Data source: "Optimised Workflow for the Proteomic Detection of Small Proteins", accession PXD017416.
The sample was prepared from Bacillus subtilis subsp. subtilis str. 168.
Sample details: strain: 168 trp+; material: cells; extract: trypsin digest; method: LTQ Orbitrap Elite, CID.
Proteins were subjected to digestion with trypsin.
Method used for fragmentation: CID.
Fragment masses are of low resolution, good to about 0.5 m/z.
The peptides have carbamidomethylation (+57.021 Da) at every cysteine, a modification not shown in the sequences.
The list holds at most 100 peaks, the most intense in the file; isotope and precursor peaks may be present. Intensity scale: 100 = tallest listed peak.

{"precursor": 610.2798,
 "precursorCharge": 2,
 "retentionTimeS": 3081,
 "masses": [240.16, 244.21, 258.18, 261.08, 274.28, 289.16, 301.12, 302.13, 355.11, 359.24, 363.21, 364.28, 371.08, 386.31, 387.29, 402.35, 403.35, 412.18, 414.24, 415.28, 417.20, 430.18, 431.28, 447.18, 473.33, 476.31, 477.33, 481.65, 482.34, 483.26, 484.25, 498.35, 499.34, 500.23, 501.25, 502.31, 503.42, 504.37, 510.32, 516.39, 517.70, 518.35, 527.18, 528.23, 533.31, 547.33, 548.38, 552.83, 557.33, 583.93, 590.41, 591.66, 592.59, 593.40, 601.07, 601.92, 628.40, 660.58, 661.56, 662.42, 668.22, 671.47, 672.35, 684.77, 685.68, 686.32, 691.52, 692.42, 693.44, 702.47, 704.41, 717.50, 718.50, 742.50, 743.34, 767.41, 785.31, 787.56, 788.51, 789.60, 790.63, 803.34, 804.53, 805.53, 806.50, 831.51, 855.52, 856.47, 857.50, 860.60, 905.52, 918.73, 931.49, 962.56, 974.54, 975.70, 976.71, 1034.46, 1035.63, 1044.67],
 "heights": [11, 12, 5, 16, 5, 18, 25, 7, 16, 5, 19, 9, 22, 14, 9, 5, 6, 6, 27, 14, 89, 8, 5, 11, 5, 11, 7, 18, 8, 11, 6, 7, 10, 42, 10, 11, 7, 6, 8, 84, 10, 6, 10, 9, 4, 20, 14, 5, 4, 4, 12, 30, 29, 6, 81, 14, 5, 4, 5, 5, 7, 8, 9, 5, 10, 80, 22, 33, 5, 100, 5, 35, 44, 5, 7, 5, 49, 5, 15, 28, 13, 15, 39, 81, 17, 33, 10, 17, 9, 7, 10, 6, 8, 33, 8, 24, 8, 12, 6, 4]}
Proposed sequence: EQMEWVQNR (0.99)
Backbone bonds with an ion: 6 of 8; Protein match: Dihydroorotase (pyrC, P25995); Position in protein: 102-110; Taxon: Bacillus subtilis; Observed mass: 1218.545 Da
Annotation: 240.16 [b2-18] | 258.18 [b2] | 289.16 [y2] | 417.20 [y3] | 498.35 [y4-18] | 499.34 [y4-17] | 500.23 [b4-18] | 516.39 [y4] | 518.35 [b4] | 601.07 [precursor-18(2+)] | 686.32 [b5-18] | 702.47 [y5] | 704.41 [b5] | 803.34 [b6] | 831.51 [y6] | 931.49 [b7] | 962.56 [y7]